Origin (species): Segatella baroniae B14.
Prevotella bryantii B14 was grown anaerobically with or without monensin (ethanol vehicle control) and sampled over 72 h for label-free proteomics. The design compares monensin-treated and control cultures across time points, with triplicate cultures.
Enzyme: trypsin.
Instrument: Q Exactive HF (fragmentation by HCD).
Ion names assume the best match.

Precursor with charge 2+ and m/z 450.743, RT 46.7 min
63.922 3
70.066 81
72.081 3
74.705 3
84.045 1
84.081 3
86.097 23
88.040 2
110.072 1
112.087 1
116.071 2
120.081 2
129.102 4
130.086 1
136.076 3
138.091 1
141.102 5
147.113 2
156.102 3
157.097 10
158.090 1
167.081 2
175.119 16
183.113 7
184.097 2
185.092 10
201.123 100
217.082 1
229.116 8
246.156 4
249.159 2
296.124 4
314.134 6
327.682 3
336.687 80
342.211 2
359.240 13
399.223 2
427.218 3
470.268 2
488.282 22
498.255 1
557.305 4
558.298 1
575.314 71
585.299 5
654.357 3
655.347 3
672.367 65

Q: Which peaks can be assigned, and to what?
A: [(175.119, "y1"), (246.156, "y2"), (359.240, "y3"), (488.282, "y4"), (575.314, "y5"), (672.367, "y6"), (336.687, "y6^2"), (229.116, "b2"), (158.090, "y1-NH3"), (342.211, "y3-NH3"), (470.268, "y4-H2O"), (557.305, "y5-H2O"), (654.357, "y6-H2O"), (655.347, "y6-NH3"), (327.682, "y6-H2O^2"), (88.040, "a1"), (201.123, "a2"), (157.097, "internal PS-CO"), (167.081, "internal PS-H2O"), (185.092, "internal PS"), (217.082, "internal SE"), (296.124, "internal PSE-H2O"), (314.134, "internal PSE"), (427.218, "internal LPSE"), (498.255, "internal PSEIA"), (70.066, "imm. P"), (84.045, "imm. E-H2O"), (86.097, "imm. L/I"), (112.087, "imm. R-NH3")]

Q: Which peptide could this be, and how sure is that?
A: DLPSEIAR [very strong, 99%]

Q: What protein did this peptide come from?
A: Peptidyl-prolyl cis-trans isomerase family protein (PBR_2815, D8DZV4), residues 387 to 394.

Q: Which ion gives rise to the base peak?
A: At m/z 201.123: a2, corresponding to the first 2 residues (DL), charge 1+, minus CO.